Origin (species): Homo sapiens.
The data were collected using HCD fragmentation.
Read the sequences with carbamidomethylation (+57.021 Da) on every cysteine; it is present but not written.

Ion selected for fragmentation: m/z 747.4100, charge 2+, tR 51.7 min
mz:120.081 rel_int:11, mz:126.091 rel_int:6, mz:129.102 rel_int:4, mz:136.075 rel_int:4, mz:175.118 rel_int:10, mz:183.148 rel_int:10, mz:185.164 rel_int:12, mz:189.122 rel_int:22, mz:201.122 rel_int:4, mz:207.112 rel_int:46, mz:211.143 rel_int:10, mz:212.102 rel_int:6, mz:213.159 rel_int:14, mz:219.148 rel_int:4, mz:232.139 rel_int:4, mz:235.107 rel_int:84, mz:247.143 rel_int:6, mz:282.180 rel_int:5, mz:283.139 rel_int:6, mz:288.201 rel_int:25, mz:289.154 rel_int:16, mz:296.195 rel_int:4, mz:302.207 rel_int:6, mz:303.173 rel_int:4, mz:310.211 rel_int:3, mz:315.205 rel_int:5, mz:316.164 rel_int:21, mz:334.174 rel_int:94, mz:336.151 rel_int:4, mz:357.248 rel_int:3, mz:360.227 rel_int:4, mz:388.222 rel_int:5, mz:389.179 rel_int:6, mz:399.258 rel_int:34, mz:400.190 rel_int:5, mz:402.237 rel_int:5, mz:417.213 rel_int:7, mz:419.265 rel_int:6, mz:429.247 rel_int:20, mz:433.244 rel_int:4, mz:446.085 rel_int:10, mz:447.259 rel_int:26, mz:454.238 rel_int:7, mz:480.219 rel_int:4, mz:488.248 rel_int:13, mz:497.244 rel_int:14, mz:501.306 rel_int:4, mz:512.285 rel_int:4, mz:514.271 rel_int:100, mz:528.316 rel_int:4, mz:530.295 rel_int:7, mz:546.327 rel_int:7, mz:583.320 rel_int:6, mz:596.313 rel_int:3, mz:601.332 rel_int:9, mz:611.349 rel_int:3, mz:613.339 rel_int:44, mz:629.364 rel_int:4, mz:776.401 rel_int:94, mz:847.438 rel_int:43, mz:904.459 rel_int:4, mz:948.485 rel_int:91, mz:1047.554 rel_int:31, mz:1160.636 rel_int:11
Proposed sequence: SFVLVTAYVPNAGR (0.90)
Calculated monoisotopic mass: 1492.8038 Da | Intensity explained: 77% | Bonds covered: 11 of 13 | From protein: DNA repair nuclease/redox regulator APEX1 (APEX1, P27695) | Protein positions: 164-177 | Taxon: Homo sapiens | Precursor neutral mass: 1492.805 Da | Residues the ladder does not order: S1-F2, P10-N11
Explained peaks:
mz:120.081 rel_int:11 id:imm F, mz:126.091 rel_int:6 id:none, mz:129.102 rel_int:4 id:none, mz:136.075 rel_int:4 id:imm Y, mz:175.118 rel_int:10 id:y1, mz:183.148 rel_int:10 id:none, mz:185.164 rel_int:12 id:internal VL-CO, mz:189.122 rel_int:22 id:none, mz:201.122 rel_int:4 id:internal VT, mz:207.112 rel_int:46 id:a2, mz:211.143 rel_int:10 id:none, mz:212.102 rel_int:6 id:internal PN, mz:213.159 rel_int:14 id:internal VL, mz:219.148 rel_int:4 id:internal FV-CO, mz:232.139 rel_int:4 id:y2, mz:235.107 rel_int:84 id:b2, mz:247.143 rel_int:6 id:internal FV, mz:282.180 rel_int:5 id:none, mz:283.139 rel_int:6 id:internal PNA, mz:288.201 rel_int:25 id:none, mz:289.154 rel_int:16 id:none, mz:296.195 rel_int:4 id:none, mz:302.207 rel_int:6 id:none, mz:303.173 rel_int:4 id:y3, mz:310.211 rel_int:3 id:none, mz:315.205 rel_int:5 id:none, mz:316.164 rel_int:21 id:b3-H2O, mz:334.174 rel_int:94 id:b3, mz:336.151 rel_int:4 id:none, mz:357.248 rel_int:3 id:none, mz:360.227 rel_int:4 id:internal FVL, mz:388.222 rel_int:5 id:none, mz:389.179 rel_int:6 id:none, mz:399.258 rel_int:34 id:none, mz:400.190 rel_int:5 id:y4-NH3, mz:402.237 rel_int:5 id:none, mz:417.213 rel_int:7 id:none, mz:419.265 rel_int:6 id:a4, mz:429.247 rel_int:20 id:b4-H2O, mz:433.244 rel_int:4 id:none, mz:446.085 rel_int:10 id:none, mz:447.259 rel_int:26 id:b4, mz:454.238 rel_int:7 id:none, mz:480.219 rel_int:4 id:none, mz:488.248 rel_int:13 id:none, mz:497.244 rel_int:14 id:y5-NH3, mz:501.306 rel_int:4 id:none, mz:512.285 rel_int:4 id:none, mz:514.271 rel_int:100 id:y5, mz:528.316 rel_int:4 id:b5-H2O, mz:530.295 rel_int:7 id:none, mz:546.327 rel_int:7 id:b5, mz:583.320 rel_int:6 id:none, mz:596.313 rel_int:3 id:y6-NH3, mz:601.332 rel_int:9 id:none, mz:611.349 rel_int:3 id:none, mz:613.339 rel_int:44 id:y6, mz:629.364 rel_int:4 id:b6-H2O, mz:776.401 rel_int:94 id:y7, mz:847.438 rel_int:43 id:y8, mz:904.459 rel_int:4 id:none, mz:948.485 rel_int:91 id:y9, mz:1047.554 rel_int:31 id:y10, mz:1160.636 rel_int:11 id:y11